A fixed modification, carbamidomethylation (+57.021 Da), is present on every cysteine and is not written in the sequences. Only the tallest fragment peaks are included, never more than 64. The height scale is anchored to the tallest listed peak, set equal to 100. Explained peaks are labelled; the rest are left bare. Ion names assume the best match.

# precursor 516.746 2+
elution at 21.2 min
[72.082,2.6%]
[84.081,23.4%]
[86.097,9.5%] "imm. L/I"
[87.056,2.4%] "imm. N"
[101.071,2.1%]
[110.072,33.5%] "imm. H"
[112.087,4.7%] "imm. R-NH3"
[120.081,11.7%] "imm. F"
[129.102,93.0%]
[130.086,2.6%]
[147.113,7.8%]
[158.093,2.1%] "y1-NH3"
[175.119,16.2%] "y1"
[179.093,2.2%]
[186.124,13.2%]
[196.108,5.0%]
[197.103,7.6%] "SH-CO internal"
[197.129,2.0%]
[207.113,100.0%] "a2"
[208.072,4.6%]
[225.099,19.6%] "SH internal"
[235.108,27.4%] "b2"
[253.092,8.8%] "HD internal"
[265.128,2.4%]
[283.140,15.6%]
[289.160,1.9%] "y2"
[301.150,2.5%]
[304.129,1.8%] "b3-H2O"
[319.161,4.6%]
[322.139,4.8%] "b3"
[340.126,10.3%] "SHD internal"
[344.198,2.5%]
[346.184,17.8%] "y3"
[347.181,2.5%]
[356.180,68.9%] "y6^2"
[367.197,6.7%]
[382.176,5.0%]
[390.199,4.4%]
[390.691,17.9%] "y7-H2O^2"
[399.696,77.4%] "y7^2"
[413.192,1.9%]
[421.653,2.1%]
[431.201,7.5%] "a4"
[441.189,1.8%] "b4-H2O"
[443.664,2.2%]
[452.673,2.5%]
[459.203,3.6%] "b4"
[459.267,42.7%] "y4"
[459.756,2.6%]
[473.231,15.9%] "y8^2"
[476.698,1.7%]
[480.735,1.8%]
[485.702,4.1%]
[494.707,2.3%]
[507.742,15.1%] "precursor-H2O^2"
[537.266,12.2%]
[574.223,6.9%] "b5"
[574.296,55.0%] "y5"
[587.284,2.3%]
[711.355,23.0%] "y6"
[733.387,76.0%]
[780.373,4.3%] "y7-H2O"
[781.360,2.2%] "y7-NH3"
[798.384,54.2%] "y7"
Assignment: SFSHDLGNR
Estimated confidence: firm
Chemical formula: C43H65N15O15 | Calculated mass: 1031.4785 Da | Intensity explained: 68% | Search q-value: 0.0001 | Order not shown by the fragments: none
Likely interfering peptide: DGKPVFAGDK, 2+, precursor 517.27. Ions: 147.113 y1, 301.150 b3, 319.161 y3, 390.199 y4, 537.266 y5, 733.387 y7

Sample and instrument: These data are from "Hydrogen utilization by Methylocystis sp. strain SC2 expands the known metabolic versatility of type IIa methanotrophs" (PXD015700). The sample was taken from Methylocystis hydrogenophila. Sample details: strain: SC2; material: cells. The peptides come from proteins digested with trypsin. The mass spectrometer was Q Exactive.